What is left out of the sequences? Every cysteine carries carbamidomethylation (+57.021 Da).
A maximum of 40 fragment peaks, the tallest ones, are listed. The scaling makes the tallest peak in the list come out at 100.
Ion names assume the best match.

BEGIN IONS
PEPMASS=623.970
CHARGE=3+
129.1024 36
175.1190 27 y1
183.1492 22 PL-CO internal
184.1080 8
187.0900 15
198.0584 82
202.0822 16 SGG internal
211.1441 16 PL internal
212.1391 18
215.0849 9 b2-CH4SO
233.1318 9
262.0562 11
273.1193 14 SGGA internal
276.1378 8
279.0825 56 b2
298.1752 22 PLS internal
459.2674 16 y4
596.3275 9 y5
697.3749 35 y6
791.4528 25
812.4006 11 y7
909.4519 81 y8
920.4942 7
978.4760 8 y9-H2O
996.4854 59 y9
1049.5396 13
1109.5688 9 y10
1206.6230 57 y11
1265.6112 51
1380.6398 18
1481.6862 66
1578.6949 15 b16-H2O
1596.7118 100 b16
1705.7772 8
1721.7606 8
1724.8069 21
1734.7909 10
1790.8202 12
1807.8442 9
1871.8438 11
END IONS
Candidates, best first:
#1 MM[Oxidation]ISGGAPLSPDTHGQVR - 0.80
#2 M[Oxidation]MISGGAPLSPDTHGQVR - 0.20
These differ only in where the modification sits.

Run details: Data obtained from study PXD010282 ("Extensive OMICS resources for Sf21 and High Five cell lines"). Organisms in this study: Spodoptera frugiperda and Trichoplusia ni. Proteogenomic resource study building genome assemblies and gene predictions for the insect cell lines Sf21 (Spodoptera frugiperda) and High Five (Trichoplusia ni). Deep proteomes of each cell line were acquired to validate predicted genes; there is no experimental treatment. Sample conditions: strain: Sf21; material: cells; extract: tryptic peptides, high pH reversed-phase prefractionated; method: MaxQuant Andromeda peak list, HCD FTMS. Protease for the digest: trypsin. Processing: isotope clusters collapsed and converted to charge 1; other peaks left as measured.